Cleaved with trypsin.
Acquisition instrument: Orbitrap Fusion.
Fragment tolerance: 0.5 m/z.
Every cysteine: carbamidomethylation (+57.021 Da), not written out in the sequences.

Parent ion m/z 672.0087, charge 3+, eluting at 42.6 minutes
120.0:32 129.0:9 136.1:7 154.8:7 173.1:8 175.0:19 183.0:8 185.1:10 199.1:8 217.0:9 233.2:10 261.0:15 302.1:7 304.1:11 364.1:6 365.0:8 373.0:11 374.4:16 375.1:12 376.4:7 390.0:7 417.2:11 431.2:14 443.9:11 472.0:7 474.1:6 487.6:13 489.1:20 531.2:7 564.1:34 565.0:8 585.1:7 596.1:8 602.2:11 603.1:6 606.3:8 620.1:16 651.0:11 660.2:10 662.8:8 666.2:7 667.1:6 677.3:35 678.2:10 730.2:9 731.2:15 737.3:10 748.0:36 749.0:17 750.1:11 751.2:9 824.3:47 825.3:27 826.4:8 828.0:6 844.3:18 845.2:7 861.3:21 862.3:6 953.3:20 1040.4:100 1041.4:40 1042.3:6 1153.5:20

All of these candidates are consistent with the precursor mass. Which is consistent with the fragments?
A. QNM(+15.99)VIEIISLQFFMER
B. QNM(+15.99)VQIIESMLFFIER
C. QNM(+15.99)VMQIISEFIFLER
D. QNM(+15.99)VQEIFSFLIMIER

C: QNM(+15.99)VMQIISEFIFLER.

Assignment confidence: 99%
Peaks accounted for:
  175.0 y1
  304.1 y2
  417.2 y3
  564.1 y4
  677.3 y5
  824.3 y6
  953.3 y7
  1040.4 y8
  1153.5 y9
  390.0 b3
  489.1 b4
  620.1 b5
  748.0 b6
  861.3 b7
  431.2 b7^2
  487.6 b8^2
  531.2 b9^2
  596.1 b10^2
  373.0 b3-NH3
  472.0 b4-NH3
  730.2 b6-H2O
  731.2 b6-NH3
  844.3 b7-NH3
  660.2 y5-NH3 or b11-H2O^2
  666.2 precursor-H2O^3
  120.0 imm F
  565.0 y4 M+1
  678.2 y5 M+1
  749.0 b6 M+1
  825.3 y6 M+1
  845.2 b7-NH3 M+1
  862.3 b7 M+1
  1041.4 y8 M+1